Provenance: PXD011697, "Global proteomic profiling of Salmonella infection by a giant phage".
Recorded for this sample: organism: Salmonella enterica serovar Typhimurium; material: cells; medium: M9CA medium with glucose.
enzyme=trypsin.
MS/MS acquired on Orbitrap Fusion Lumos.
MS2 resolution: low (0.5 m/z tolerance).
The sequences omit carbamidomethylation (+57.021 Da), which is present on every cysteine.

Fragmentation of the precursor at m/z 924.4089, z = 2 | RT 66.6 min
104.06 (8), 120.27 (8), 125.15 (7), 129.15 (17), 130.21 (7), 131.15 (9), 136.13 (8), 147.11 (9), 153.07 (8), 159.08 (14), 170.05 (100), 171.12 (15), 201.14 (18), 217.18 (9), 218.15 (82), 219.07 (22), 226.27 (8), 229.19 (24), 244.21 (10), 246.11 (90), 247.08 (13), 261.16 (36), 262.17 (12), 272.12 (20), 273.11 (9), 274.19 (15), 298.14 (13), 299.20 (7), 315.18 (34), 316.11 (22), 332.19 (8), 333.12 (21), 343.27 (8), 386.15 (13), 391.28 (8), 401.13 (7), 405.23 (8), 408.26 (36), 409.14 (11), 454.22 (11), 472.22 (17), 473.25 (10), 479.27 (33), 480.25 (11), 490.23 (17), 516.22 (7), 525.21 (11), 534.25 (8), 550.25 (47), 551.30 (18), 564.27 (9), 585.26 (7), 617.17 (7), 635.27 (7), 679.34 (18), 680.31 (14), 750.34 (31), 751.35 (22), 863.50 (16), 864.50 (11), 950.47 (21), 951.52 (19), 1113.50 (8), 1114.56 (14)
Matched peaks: y1 at 147.11; y2 at 261.16; y3 at 408.26; y4 at 479.27; y5 at 550.25; y6 at 679.34; y7 at 750.34; y8 at 863.50; y9 at 950.47; y10 at 1113.50; b2 at 246.11; b3 at 333.12; y1-H2O at 129.15; y2-NH3 at 244.21; y3-NH3 at 391.28; b3-H2O at 315.18; b4-H2O at 386.15; a2 at 218.15; immonium M at 104.06; immonium Y at 136.13; y3 isotope at 409.14; y4 isotope at 480.25; y5 isotope at 551.30; y8 isotope at 864.50
Call: NMSADTDYSIAEAAFNK
Chance of being right: 99%
PTMs: none; Chemical formula: C78H118N20O30S; Precursor error: -0.6 ppm; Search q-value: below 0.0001; Precursor neutral mass: 1846.803 Da